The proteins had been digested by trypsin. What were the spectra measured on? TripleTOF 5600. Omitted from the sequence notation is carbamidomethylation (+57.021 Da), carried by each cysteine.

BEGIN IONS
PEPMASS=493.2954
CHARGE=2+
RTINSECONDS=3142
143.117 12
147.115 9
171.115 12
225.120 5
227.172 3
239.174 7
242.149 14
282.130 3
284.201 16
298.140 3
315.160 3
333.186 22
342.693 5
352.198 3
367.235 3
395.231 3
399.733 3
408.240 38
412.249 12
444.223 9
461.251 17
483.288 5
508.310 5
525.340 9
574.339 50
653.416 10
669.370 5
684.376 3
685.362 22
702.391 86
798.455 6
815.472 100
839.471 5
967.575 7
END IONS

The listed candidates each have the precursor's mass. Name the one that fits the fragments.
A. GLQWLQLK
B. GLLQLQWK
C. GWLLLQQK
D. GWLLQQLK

Choice B (GLLQLQWK). The counts of b and y ions that match are 5 for A, 12 for B, 2 for C and 2 for D.

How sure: 99%
Annotated peaks: a2 (143.117), y1 (147.115), b2 (171.115), internal-LQ (242.149), b3 (284.201), y2 (333.186), b4-NH3 (395.231), y6-NH3++ (399.733), y6++ (408.240), b4 (412.249), y3-NH3 (444.223), y3 (461.251), internal-LQLQ (483.288), b5-NH3 (508.310), b5 (525.340), y4 (574.339), y5-NH3 (685.362), y5 (702.391), y6-NH3 (798.455), y6 (815.472), b7 (839.471)